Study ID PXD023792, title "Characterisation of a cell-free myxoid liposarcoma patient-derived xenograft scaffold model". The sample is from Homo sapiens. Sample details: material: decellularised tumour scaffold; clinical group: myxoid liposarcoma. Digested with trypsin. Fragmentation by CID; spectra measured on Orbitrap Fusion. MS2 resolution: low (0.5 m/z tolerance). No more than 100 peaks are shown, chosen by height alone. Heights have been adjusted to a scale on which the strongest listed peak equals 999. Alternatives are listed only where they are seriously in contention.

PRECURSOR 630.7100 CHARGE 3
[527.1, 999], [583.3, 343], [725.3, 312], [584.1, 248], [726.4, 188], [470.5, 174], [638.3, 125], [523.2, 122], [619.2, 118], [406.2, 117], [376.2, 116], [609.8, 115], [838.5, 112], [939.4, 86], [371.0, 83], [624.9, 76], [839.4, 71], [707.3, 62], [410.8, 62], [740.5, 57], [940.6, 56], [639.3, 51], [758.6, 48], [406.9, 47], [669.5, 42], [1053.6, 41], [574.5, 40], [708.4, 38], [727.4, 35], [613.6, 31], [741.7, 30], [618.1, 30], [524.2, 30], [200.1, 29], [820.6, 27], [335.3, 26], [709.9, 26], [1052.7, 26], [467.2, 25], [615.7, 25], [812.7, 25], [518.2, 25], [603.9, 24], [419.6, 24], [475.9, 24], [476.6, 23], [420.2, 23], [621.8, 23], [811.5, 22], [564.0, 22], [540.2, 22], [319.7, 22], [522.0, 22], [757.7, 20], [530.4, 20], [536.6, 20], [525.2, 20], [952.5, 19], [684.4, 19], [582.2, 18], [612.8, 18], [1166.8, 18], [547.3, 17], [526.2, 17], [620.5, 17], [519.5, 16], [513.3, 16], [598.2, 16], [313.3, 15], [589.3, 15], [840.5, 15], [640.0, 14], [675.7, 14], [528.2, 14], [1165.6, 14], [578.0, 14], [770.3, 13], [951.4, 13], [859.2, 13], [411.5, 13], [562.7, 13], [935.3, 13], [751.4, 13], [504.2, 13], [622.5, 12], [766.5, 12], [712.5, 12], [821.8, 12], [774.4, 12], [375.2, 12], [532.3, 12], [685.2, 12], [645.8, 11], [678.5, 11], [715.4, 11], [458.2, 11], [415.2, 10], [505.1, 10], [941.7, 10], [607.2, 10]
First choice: (tmt)-VQVLAAQLLSDM(ox)K(tmt)
Estimated probability: 0.99
PTMs: a TMT 6/10/11-plex tag on the N-terminus, oxidation on M12 and a TMT 6/10/11-plex tag on K13
Calculated monoisotopic mass: 1889.1062 Da
Error: +1.1 ppm
Share of listed intensity explained: 62%
Protein: MTOR-associated protein MEAK7 (MEAK7, Q6P9B6)
Location: 162-174
Protein's organism: Homo sapiens
Neutral mass: 1889.108 Da
Matched peaks: y1+ = 376.2 | y2+ = 523.2 | y3+ = 638.3 | y3++ = 319.7 | y4+ = 725.3 | y5+ = 838.5 | y7++ = 540.2 | b4+ = 669.5 | b5+ = 740.5 | b5++ = 371.0 | b6+ = 811.5 | b6++ = 406.2 | b7+ = 939.4 | b7++ = 470.5 | b8+ = 1052.7 | b8++ = 527.1 | b9++ = 583.3 | y4-H2O+ = 707.3 | y2+ 13C = 524.2 | y3+ 13C = 639.3 | y4+ 13C = 726.4 | y5+ 13C = 839.4 | b7+ 13C = 940.6